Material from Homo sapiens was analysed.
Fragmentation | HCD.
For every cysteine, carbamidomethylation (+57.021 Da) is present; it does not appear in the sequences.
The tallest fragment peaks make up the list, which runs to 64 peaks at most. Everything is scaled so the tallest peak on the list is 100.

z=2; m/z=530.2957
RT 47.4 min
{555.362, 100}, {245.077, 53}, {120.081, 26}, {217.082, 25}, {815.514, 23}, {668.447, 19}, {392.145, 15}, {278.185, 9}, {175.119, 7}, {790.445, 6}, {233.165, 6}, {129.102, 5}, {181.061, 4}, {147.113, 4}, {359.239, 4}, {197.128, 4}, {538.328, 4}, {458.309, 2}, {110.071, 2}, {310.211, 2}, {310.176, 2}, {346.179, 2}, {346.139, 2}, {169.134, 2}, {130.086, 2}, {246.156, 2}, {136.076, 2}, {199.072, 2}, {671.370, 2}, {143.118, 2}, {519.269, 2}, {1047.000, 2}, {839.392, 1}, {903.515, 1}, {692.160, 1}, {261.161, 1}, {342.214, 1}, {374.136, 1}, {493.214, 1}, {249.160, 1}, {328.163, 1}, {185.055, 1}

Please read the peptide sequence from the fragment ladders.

At charge 2+, a precursor m/z of 530.2957 gives a neutral mass of 1058.577 Da.

y ladder as read from the C-terminus, with water plus a proton (19.018) as the base:
y1 175.119: +156.101 = R
y2 246.156: +71.037 = A
y3 359.239: +113.083 = L/I
y4 458.309: +99.070 = V
y5 555.362: +97.053 = P
y6 668.447: +113.085 = L/I
y7 815.514: +147.067 = F
From the last y ion up to MH+: 244.07 = a gap that fits D + E, or M(+15.99) + P (order open)

b series, reading in from the N-terminus, initial value a proton (1.007):
b2 245.077: +244.070 = a gap that fits D + E, or M(+15.99) + P (order open)
b3 392.145: +147.068 = F

Putting the steps together: [244.070 Da]FLPVLAR. This is not a full sequence. L stands for leucine or isoleucine, which have the same mass.

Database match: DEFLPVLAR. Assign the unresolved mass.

- DE: calculated 244.070, observed 244.070
The peptide's calculated mass is 1058.576 Da.

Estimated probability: 99%
Annotated peaks: imm(F) (120.08); int PV-CO (169.13); y1 (175.12); int PV (197.13); a2 (217.08); int FL-CO (233.17); b2 (245.08); y2 (246.16); int FL (261.16); y5++ (278.19); int LPV (310.21); y3-NH3 (342.21); y3 (359.24); b3-H2O (374.14); b3 (392.15); y4 (458.31); y5 (555.36); y6 (668.45); y7 (815.51)